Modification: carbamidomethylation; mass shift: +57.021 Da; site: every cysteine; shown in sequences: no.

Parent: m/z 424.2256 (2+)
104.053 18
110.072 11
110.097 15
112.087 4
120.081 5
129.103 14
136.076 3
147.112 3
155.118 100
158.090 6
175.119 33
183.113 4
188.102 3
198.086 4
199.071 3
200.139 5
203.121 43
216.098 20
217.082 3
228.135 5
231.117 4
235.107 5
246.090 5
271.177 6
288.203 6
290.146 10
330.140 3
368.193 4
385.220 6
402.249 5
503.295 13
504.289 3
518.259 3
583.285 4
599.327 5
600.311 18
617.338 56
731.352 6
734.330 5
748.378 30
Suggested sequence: VMNTNLR 0.99
Mods: none | Precursor mass error: -1.8 ppm | Share of listed intensity explained: 61% | Bond coverage: 6 of 6 | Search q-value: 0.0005
Peak assignments:
104.053 18 imm. M
110.072 11 none
110.097 15 none
112.087 4 imm. R-NH3
120.081 5 none
129.103 14 none
136.076 3 none
147.112 3 none
155.118 100 none
158.090 6 y1-NH3+
175.119 33 y1+
183.113 4 none
188.102 3 internal NT-CO
198.086 4 internal NT-H2O
199.071 3 none
200.139 5 internal NL-CO
203.121 43 a2+
216.098 20 internal NT
217.082 3 none
228.135 5 internal NL
231.117 4 b2+
235.107 5 none
246.090 5 internal MN
271.177 6 y2-NH3+
288.203 6 y2+
290.146 10 none
330.140 3 internal NTN
368.193 4 none
385.220 6 y3-NH3+
402.249 5 y3+
503.295 13 y4+
504.289 3 none
518.259 3 none
583.285 4 none
599.327 5 y5-H2O+
600.311 18 y5-NH3+
617.338 56 y5+
731.352 6 y6-NH3+
734.330 5 none
748.378 30 y6+

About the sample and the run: Sample organism: Drosophila melanogaster. The protease here was trypsin. Peptides were fragmented with HCD and the spectra were recorded on Q Exactive.